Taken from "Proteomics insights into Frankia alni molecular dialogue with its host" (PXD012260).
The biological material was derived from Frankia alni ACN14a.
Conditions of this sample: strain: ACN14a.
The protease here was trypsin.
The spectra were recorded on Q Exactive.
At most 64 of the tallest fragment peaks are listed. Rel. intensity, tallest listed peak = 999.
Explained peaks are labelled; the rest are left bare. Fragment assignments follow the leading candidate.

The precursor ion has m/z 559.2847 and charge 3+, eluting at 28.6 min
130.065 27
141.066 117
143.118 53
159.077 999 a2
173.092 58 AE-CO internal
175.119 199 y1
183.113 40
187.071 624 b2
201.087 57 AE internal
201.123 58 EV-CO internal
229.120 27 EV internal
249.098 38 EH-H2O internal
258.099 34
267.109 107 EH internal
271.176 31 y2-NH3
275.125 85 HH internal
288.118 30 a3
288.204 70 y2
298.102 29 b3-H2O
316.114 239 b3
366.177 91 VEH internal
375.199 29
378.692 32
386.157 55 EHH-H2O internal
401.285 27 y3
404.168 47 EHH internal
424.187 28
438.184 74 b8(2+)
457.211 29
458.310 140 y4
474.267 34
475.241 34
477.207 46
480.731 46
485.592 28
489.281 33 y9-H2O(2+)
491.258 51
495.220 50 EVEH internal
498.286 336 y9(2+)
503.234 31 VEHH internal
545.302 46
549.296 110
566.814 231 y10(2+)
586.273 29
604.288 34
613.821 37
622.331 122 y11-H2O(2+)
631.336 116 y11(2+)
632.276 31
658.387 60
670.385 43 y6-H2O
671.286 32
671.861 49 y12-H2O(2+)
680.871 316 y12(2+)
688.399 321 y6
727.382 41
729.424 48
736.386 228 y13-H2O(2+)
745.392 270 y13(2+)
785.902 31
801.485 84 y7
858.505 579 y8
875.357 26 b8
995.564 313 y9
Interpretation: DAEVEHHGIETGIIR [0.99]
Elemental formula: C71H114N22O25
Calculated mass: 1674.8325 Da
Matched intensity: 85%
Bonds covered: 12 of 14
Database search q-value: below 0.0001
Source protein: Cytochrome bc1 complex cytochrome b subunit (qcrB, Q0RFJ4)
Protein positions: 444-458
Measured neutral mass: 1674.832 Da